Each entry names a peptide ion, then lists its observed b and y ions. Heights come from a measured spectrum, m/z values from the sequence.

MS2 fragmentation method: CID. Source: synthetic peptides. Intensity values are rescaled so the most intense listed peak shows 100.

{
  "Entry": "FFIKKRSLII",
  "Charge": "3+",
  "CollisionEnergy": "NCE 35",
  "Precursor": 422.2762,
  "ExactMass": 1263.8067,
  "x": [132.102,245.186,295.144,301.205,332.713,358.270,365.253,408.228,410.763,429.300,445.302,454.279,485.842,510.821,536.323,559.376,567.363,601.403,664.418,729.498,820.519,857.593,907.551,1020.635],
  "rel": [8,2,10,1,1,1,3,27,5,3,1,1,57,10,1,45,100,1,1,2,1,1,1,1],
  "ion": ["y(1)+","y(2)+","b(2)+","y(5)++","b(5)++","y(3)+","y(6)++","b(3)+","b(6)++","y(7)++","y(4)+","b(7)++","y(8)++","b(8)++","b(4)+","y(9)++","b(9)++","y(5)+","b(5)+","y(6)+","b(6)+","y(7)+","b(7)+","b(8)+"]
}

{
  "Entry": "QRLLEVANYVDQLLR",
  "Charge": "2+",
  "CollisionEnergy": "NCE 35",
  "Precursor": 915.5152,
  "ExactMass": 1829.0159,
  "x": [285.167,288.203,398.251,401.287,511.335,529.346,544.298,546.296,593.833,640.378,644.373,651.346,716.893,739.446,743.441,771.917,773.435,810.483,828.459,851.486,906.504,924.526,1020.547,1087.589,1091.584,1186.658,1190.653,1301.685,1319.695,1429.743,1432.779,1542.828,1545.864,1655.911],
  "rel": [1,1,1,1,4,28,1,1,1,3,1,1,1,1,1,1,1,1,1,4,100,1,2,2,4,2,7,25,2,1,2,1,4,2],
  "ion": ["b(2)+","y(2)+","b(3)+","y(3)+","b(4)+","y(4)+","b(9)++","y(9)++","b(10)++","b(5)+","y(5)+","b(11)++","y(12)++","b(6)+","y(6)+","b(13)++","y(13)++","b(7)+","b(14)++","y(14)++","y(7)+","b(8)+","y(8)+","b(9)+","y(9)+","b(10)+","y(10)+","b(11)+","y(11)+","b(12)+","y(12)+","b(13)+","y(13)+","b(14)+"]
}

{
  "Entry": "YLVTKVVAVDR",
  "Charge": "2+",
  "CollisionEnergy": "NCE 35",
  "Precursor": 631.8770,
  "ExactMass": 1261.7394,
  "x": [277.155,280.164,290.146,303.186,376.223,389.214,393.745,402.255,444.269,460.251,477.271,487.308,493.803,550.345,559.320,605.366,658.388,704.434,786.483,803.503,874.540,887.531,973.608,986.599,1088.635,1099.683],
  "rel": [31,1,4,1,8,7,9,1,13,25,10,1,52,16,58,6,100,21,41,12,5,76,4,35,10,1],
  "ion": ["b(2)+","y(5)++","y(2)+","b(5)++","b(3)+","y(3)+","y(7)++","b(7)++","y(8)++","y(4)+","b(4)+","b(9)++","y(9)++","y(10)++","y(5)+","b(5)+","y(6)+","b(6)+","y(7)+","b(7)+","b(8)+","y(8)+","b(9)+","y(9)+","b(10)+","y(10)+"]
}

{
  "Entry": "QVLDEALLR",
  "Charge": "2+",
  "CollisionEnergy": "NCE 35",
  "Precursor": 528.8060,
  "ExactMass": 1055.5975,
  "x": [175.119,228.134,288.203,301.187,341.218,401.287,415.243,456.245,464.777,472.324,585.288,601.367,656.325,716.394,769.409,829.478,882.493,928.546],
  "rel": [19,24,99,1,10,72,71,5,2,100,4,55,2,86,5,88,4,5],
  "ion": ["y(1)+","b(2)+","y(2)+","y(5)++","b(3)+","y(3)+","y(7)++","b(4)+","y(8)++","y(4)+","b(5)+","y(5)+","b(6)+","y(6)+","b(7)+","y(7)+","b(8)+","y(8)+"]
}

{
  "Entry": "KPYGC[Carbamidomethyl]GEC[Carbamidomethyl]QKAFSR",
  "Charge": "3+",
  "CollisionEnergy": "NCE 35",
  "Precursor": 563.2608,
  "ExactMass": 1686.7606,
  "x": [175.119,195.113,205.113,226.155,262.151,303.639,304.679,368.709,389.218,409.219,446.240,448.724,476.686,480.257,513.245,540.716,541.756,604.763,606.270,608.352,621.771,640.282,650.282,663.292,713.816,731.814,736.410,757.332,780.340,792.334,896.441,952.365,1080.424,1082.505,1242.535,1299.557],
  "rel": [1,1,1,4,2,1,1,1,1,8,2,8,2,21,1,2,4,2,1,8,4,3,26,1,1,38,3,2,100,7,2,2,3,1,1,1],
  "ion": ["y(1)+","b(3)++","y(3)++","b(2)+","y(2)+","b(5)++","y(5)++","y(6)++","b(3)+","y(3)+","b(4)+","y(7)++","b(8)++","y(4)+","y(8)++","b(9)++","y(9)++","b(10)++","b(5)+","y(5)+","y(10)++","b(11)++","y(11)++","b(6)+","b(12)++","y(12)++","y(6)+","b(13)++","y(13)++","b(7)+","y(7)+","b(8)+","b(9)+","y(9)+","y(10)+","y(11)+"]
}

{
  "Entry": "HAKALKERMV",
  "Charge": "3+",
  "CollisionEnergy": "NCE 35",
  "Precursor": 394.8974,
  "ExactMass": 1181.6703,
  "x": [169.103,203.118,204.621,209.103,249.127,261.163,267.639,325.211,331.686,337.198,389.732,405.228,408.235,423.747,467.783,487.794,521.319,523.313,533.303,534.270,662.365,775.449,846.487],
  "rel": [4,2,1,24,7,8,2,71,23,14,18,13,2,6,11,37,14,91,1,100,16,1,3],
  "ion": ["b(3)++","y(3)++","b(4)++","b(2)+","y(2)+","b(5)++","y(4)++","b(6)++","y(5)++","b(3)+","b(7)++","y(3)+","b(4)+","y(7)++","b(8)++","y(8)++","b(5)+","y(9)++","b(9)++","y(4)+","y(5)+","y(6)+","y(7)+"]
}

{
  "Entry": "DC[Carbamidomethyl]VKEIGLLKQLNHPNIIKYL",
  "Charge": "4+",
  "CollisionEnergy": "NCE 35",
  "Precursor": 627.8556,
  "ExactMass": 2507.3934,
  "x": [212.134,252.118,276.065,295.165,316.639,325.218,371.213,373.181,375.133,382.239,408.908,423.260,428.904,430.766,451.594,458.234,466.599,494.293,499.295,503.228,504.613,514.776,531.987,536.344,550.299,556.317,578.823,582.650,588.689,612.859,620.665,632.271,642.853,649.428,658.359,669.398,676.888,696.054,699.395,738.752,740.935,745.119,745.355,756.416,763.471,793.107,797.477,802.376,824.946,854.019,860.524,882.530,915.460,930.493,939.072,987.035,997.583,1003.594,1028.544,1043.578,1067.641,1111.626,1117.175,1156.639,1189.157,1224.710,1284.698,1352.769,1397.782,1511.825],
  "rel": [6,1,7,19,1,6,1,1,3,1,1,8,1,59,1,1,1,7,4,2,1,2,9,9,10,4,4,8,30,11,6,4,3,21,19,12,12,16,3,42,20,34,34,11,8,17,7,9,100,1,11,5,13,6,2,10,1,2,10,29,1,1,1,2,1,1,1,1,1,1],
  "ion": ["y(3)++","b(4)++","b(2)+","y(2)+","b(5)++","y(5)++","y(9)+++","b(6)++","b(3)+","y(6)++","y(10)+++","y(3)+","b(11)+++","y(7)++","y(11)+++","b(8)++","b(12)+++","y(12)+++","y(8)++","b(4)+","b(13)+++","b(9)++","y(13)+++","y(4)+","b(14)+++","y(9)++","b(10)++","b(15)+++","y(15)+++","y(10)++","b(16)+++","b(5)+","b(11)++","y(5)+","b(17)+++","y(17)+++","y(11)++","b(18)+++","b(12)++","b(19)+++","y(12)++","y(19)+++","b(6)+","b(13)++","y(6)+","b(20)+++","y(13)++","b(7)+","b(14)++","y(14)++","y(7)+","y(15)++","b(8)+","b(16)++","y(16)++","b(17)++","y(8)+","y(17)++","b(9)+","b(18)++","y(18)++","y(9)+","y(19)++","b(10)+","b(20)++","y(10)+","b(11)+","y(11)+","b(12)+","b(13)+"]
}

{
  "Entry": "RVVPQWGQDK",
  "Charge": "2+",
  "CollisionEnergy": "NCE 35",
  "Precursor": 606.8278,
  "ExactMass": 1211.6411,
  "x": [256.177,262.140,290.682,355.245,381.182,383.722,390.198,412.232,447.220,452.298,476.262,533.775,580.357,633.299,761.358,766.436,823.457,858.410,951.516,957.479,1056.547,1066.543],
  "rel": [9,14,1,81,1,1,2,5,31,3,1,2,45,30,2,39,25,100,37,5,8,47],
  "ion": ["b(2)+","y(2)+","b(5)++","b(3)+","y(6)++","b(6)++","y(3)+","b(7)++","y(4)+","b(4)+","b(8)++","b(9)++","b(5)+","y(5)+","y(6)+","b(6)+","b(7)+","y(7)+","b(8)+","y(8)+","y(9)+","b(9)+"]
}

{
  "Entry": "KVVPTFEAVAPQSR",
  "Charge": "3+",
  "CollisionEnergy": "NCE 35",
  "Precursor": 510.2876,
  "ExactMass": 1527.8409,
  "x": [175.119,195.608,228.171,244.135,262.151,263.173,279.653,327.239,329.188,336.708,364.706,390.210,401.229,424.292,429.227,436.747,486.282,487.262,502.762,521.800,525.340,558.299,570.327,601.812,634.356,651.346,657.368,672.408,677.872,700.880,728.405,801.451,857.448,872.488,971.556,1042.593],
  "rel": [1,1,1,9,1,1,7,18,3,1,3,2,3,1,2,17,32,100,1,33,1,36,1,6,1,1,13,2,1,1,4,4,1,11,6,3],
  "ion": ["y(1)+","y(3)++","b(2)+","y(4)++","y(2)+","b(5)++","y(5)++","b(3)+","y(6)++","b(6)++","y(7)++","y(3)+","b(7)++","b(4)+","y(8)++","b(8)++","b(9)++","y(4)+","y(9)++","b(10)++","b(5)+","y(5)+","b(11)++","y(11)++","b(12)++","y(12)++","y(6)+","b(6)+","b(13)++","y(13)++","y(7)+","b(7)+","y(8)+","b(8)+","b(9)+","b(10)+"]
}

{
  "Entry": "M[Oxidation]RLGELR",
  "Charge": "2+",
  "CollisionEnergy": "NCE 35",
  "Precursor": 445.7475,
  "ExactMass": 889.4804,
  "x": [175.119,288.203,294.179,302.150,304.144,372.230,417.228,417.246,474.249,474.267,587.351,603.292,716.376,743.452],
  "rel": [7,100,2,1,2,1,9,9,4,4,6,81,7,1],
  "ion": ["y(1)+","y(2)+","y(5)++","b(5)++","b(2)+","y(6)++","b(3)+","y(3)+","b(4)+","y(4)+","y(5)+","b(5)+","b(6)+","y(6)+"]
}